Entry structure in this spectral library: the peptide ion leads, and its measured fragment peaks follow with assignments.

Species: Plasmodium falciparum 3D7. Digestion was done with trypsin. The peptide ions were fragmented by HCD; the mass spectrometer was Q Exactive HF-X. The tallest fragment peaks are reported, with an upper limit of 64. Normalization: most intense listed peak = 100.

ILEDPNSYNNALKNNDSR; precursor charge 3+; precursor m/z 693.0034
143.1188	16	?
149.0815	73	?
167.0923	19	?
187.0967	19	?
187.1444	28	?
199.1813	100	a2
205.1078	44	?
223.1182	45	?
227.1759	43	b2
241.1298	31	?
262.1515	74	y2
297.1562	28	?
315.1658	19	?
353.1809	9	?
357.1762	7	?
358.1628	12	LED internal
371.1924	18	?
389.2037	13	?
409.2070	7	?
427.2213	9	?
445.2288	12	?
447.2316	16	?
463.2423	11	?
471.2441	7	b4
501.2556	16	?
519.2715	13	?
537.2766	12	?
562.2612	8	?
605.2648	20	y5
676.3517	13	?
705.3491	18	?
733.3637	18	y6
734.3577	11	?
795.3701	13	y14-NH3^2+
803.8831	52	y14^2+
822.4664	16	?
861.3978	19	y15^2+
861.8868	14	?
901.4272	10	?
925.9085	19	y16^2+
931.4866	11	?
976.4313	12	?
982.4634	10	y17^2+
1031.5223	10	y9
1079.5684	23	?
1115.5101	9	?
1129.5736	7	?
1145.5746	17	y10
1146.5641	8	?
1293.6658	8	?
1308.6184	7	y11
1345.6185	10	?
1826.1750	9	?
Posterior probability: 0.99